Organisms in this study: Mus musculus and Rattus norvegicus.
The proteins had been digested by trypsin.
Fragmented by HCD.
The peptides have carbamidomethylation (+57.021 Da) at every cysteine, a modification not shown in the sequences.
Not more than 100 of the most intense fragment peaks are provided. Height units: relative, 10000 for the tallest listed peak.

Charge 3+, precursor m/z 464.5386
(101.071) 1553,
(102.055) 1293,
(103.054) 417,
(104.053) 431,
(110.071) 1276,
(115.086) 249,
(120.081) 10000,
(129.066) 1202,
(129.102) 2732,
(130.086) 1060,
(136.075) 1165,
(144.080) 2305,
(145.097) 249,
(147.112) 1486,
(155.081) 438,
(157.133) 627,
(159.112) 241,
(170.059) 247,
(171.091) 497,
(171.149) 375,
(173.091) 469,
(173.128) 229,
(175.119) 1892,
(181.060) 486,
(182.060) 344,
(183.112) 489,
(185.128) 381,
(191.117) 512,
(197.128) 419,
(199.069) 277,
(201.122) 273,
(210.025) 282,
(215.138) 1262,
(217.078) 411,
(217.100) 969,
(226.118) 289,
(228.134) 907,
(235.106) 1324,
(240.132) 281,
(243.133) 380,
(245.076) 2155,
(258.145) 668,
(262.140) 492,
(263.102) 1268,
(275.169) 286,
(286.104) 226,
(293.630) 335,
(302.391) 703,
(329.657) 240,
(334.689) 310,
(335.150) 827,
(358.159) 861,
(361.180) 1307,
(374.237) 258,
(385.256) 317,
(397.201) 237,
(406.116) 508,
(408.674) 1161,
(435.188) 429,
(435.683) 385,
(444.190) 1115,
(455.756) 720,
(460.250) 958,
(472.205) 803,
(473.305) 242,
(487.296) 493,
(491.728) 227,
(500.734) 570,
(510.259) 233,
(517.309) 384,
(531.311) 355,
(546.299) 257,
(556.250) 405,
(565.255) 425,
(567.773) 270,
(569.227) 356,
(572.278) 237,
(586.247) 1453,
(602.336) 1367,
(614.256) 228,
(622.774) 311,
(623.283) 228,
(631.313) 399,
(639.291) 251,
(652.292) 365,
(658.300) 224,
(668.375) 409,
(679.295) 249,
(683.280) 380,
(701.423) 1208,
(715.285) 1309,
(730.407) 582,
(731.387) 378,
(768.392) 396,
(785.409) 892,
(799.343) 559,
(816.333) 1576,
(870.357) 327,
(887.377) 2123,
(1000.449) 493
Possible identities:
1. FDELATENHCR, 0.99
Molecular formula: C57H86N18O21S
Calculated mass: 1390.5936 Da
Precursor error: +0.3 ppm
Intensity explained: 52%
Bond coverage: 10 of 10
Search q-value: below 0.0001
Precursor neutral mass: 1390.594 Da
Interpreted peaks: 102.055 [imm(E)]; 110.071 [imm(H)]; 120.081 [imm(F)]; 145.097 [int AT-CO]; 155.081 [int AT-H2O]; 157.133 [int LA-CO]; 173.091 [int AT]; 175.119 [y1]; 185.128 [int LA]; 215.138 [int EL-CO]; 217.078 [int DE-CO]; 235.106 [a2]; 243.133 [int EL]; 245.076 [int DE]; 263.102 [b2]; 293.630 [y4²⁺]; 335.150 [y2]; 358.159 [y5²⁺]; 408.674 [y6²⁺]; 435.188 [y7-H2O²⁺]; 435.683 [y7-NH3²⁺]; 444.190 [y7²⁺]; 472.205 [y3]; 491.728 [y8-H2O²⁺]; 500.734 [y8²⁺]; 556.250 [y9-H2O²⁺]; 565.255 [y9²⁺]; 569.227 [y4-NH3]; 586.247 [y4]; 614.256 [y10-NH3²⁺]; 622.774 [y10²⁺]; 623.283 [y10²⁺ 13C]; 715.285 [y5]; 816.333 [y6]; 870.357 [y7-NH3]; 887.377 [y7]; 1000.449 [y8]